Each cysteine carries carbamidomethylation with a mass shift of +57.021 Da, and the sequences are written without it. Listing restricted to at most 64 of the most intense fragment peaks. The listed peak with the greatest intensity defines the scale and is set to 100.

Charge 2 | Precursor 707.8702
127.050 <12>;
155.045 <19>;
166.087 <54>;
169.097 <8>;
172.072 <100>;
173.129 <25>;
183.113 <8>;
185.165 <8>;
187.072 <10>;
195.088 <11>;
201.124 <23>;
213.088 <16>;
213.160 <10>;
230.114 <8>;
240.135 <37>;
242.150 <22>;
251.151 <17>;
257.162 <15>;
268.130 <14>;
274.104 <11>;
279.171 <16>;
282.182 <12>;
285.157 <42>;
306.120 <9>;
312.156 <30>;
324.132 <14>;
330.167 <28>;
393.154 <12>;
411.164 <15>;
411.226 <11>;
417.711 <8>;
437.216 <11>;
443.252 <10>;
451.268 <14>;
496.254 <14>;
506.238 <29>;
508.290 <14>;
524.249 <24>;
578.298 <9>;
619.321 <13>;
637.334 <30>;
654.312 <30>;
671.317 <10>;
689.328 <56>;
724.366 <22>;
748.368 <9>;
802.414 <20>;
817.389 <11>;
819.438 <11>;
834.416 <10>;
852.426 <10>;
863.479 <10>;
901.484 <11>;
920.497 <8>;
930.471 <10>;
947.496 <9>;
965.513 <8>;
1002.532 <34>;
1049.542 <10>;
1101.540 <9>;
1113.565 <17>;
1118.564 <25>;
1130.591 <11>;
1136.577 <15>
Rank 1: GNLQTVIHGESLF (confidence 99%)
Modifications: none; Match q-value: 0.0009; Source protein: Ig-like domain-containing protein (zig-11, Q9BPN5); Protein positions: 34-46; Species: Caenorhabditis elegans; Precursor neutral mass: 1413.726 Da; Order taken from the database: G1-N2
Interpreted peaks: b2-NH3 (155.045), y1 (166.087), b2 (172.072), internal TV-CO (173.129), internal TV-H2O (183.113), internal VI-CO (185.165), internal GE (187.072), internal HG (195.088), internal TV (201.124), internal VI (213.160), internal QT (230.114), internal LQ (242.150), internal IH (251.151), a3 (257.162), b3-NH3 (268.130), internal GES (274.104), y2 (279.171), b3 (285.157), internal HGE-H2O (306.120), internal ESL-H2O (312.156), internal HGE (324.132), internal ESL (330.167), internal HGES (411.164), internal IHGE (437.216), internal TVIH (451.268), b5-H2O (496.254), y6-H2O (671.317), y6 (689.328), y7 (802.414), b8 (863.479), y8 (901.484), b9 (920.497), y9 (1002.532), b10 (1049.542), y10-NH3 (1113.565), b11-H2O (1118.564), y10 (1130.591), b11 (1136.577)

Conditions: Biological source: Caenorhabditis elegans. Sample conditions: strain: syp-4::ha(ie29); gfp::cosa-1(meIs8); genotype: HA-tagged SYP-4, GFP-tagged COSA-1; material: meiotic nuclei from germline; time: young adult (48 hours after L1); medium: peptone-enriched nematode growth medium with E. coli OP50; treatment: bait: anti-HA antibody (SYP-4::HA); extract: anti-HA immunoprecipitation, in-gel digestion. Protein cleavage by chymotrypsin.